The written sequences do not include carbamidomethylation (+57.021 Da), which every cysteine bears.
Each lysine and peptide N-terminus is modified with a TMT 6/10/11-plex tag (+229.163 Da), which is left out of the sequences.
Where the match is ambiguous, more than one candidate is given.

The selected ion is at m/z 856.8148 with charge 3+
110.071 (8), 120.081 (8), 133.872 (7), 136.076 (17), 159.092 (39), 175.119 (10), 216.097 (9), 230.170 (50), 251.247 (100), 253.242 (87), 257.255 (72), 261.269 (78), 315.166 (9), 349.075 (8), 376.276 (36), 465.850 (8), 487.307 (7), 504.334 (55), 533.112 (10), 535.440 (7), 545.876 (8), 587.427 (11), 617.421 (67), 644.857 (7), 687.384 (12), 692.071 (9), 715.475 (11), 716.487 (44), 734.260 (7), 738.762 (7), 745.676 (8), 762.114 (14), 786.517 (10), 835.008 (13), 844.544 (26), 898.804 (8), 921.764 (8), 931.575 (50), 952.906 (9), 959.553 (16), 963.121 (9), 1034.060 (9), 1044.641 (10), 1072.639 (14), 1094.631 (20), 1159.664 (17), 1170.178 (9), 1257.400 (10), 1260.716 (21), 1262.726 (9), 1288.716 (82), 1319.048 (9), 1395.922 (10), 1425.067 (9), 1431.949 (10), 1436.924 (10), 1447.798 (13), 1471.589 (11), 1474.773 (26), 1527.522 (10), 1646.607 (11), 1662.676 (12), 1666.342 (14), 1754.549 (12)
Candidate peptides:
1. KEENLSEWYSQVIQK (confident, 99%)
Formula: C108[13C]12H189N24[15N]3O34
Calculated monoisotopic mass: 2567.4204 Da
Precursor error: +0.8 ppm
Matched intensity: 45%
Backbone bonds with an ion: 12 of 14
Interpreted peaks: 1288.716: b7+, 617.421: y3+, 504.334: y2+, 931.575: y6+, 230.170: cleaved tag, 716.487: y4+, 159.092: immonium W, 376.276: y1+, 844.544: y5+, 1260.716: a7+, 1094.631: y7+, 1159.664: b6+, 136.076: immonium Y, 959.553: b4+, 1072.639: b5+, 587.427: b1+, 1044.641: a5+, 315.166: int. NLS, 216.097: int. SQ, 487.307: y2-NH3+, 644.857: b7++

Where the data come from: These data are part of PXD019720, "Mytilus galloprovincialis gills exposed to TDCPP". The sample was sourced from Mytilus galloprovincialis. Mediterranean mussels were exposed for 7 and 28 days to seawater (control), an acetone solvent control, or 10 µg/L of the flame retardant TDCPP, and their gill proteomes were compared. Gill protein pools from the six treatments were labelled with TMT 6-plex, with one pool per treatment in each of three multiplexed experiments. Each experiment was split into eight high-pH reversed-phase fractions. Experimental condition: run type: fraction series; material: gills; mixed conditions: control, solvent control (acetone) and TDCPP 10 µg/L at 7 and 28 days; extract: high pH reversed-phase peptide fraction; fraction: fraction 6. Peptides were generated by digestion with trypsin. The experiment used LTQ Orbitrap Elite as its mass spectrometer.